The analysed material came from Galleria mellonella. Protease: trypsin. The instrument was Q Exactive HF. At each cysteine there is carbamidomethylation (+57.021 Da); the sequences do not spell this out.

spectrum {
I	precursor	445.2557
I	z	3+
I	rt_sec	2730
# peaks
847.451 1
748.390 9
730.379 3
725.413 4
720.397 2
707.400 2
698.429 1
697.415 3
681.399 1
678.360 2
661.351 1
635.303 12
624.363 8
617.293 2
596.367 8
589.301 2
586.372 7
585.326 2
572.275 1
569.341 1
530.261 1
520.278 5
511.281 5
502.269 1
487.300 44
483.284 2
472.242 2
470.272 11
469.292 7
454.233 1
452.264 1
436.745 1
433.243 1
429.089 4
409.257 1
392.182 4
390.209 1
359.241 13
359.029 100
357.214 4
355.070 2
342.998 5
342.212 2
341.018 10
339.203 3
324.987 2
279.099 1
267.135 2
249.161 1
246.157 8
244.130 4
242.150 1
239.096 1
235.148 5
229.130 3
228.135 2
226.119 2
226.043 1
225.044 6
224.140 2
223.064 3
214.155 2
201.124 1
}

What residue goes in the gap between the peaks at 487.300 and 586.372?
The gap amounts to 99.072; the matching residue is valine (V) at residue mass 99.068.

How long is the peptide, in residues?
Residues: 11.

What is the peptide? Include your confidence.
DKLYDLVQLAR 99%

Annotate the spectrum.
226.12 = b(2)-H2O+ | 229.13 = y(2)-NH3+ | 244.13 = b(2)+ | 246.16 = y(2)+ | 339.20 = b(3)-H2O+ | 342.21 = y(3)-NH3+ | 357.21 = b(3)+ | 359.24 = y(3)+ | 392.18 = int. LYD | 469.29 = y(4)-H2O+ | 470.27 = y(4)-NH3+ | 487.30 = y(4)+ | 502.27 = b(4)-H2O+ | 520.28 = b(4)+ | 569.34 = y(5)-NH3+ | 586.37 = y(5)+ | 617.29 = b(5)-H2O+ | 635.30 = b(5)+ | 720.40 = a(6)+ | 730.38 = b(6)-H2O+ | 748.39 = b(6)+ | 847.45 = b(7)+

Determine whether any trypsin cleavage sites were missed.
1 missed: after K2.

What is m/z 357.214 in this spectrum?
What appears at m/z 357.214 is b(3)+, namely the first 3 residues (DKL), charge 1+.

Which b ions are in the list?
b2, b3, b4, b5, b6 and b7.